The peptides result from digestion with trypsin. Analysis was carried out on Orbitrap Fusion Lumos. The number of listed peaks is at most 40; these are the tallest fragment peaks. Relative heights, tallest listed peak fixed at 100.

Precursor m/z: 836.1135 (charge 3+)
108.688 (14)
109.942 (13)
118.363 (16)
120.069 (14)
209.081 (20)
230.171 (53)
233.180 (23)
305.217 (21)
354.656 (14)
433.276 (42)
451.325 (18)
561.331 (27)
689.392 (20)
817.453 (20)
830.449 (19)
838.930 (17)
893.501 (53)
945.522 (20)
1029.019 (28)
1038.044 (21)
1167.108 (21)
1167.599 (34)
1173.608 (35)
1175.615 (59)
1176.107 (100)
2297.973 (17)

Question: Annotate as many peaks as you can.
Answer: y1 +K(tmtpro) at 451.33; y5 at 893.50; b1 +(tmtpro)-Q at 433.28; b2 +Q at 561.33; b3 +Q at 689.39; b4 +Q at 817.45; b5 +Q at 945.52; y14-NH3²⁺ at 1029.02; parent-NH3³⁺ at 830.45; tag ion at 305.22

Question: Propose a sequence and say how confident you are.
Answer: (tmtpro)-QQQQQQQQQRPESEK(tmtpro)
Match confidence: 0.99
Other contenders: none close

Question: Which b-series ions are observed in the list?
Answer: b1, b2, b3, b4 and b5.

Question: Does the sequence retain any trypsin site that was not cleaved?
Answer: No site was missed.

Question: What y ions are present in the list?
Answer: y1 and y5.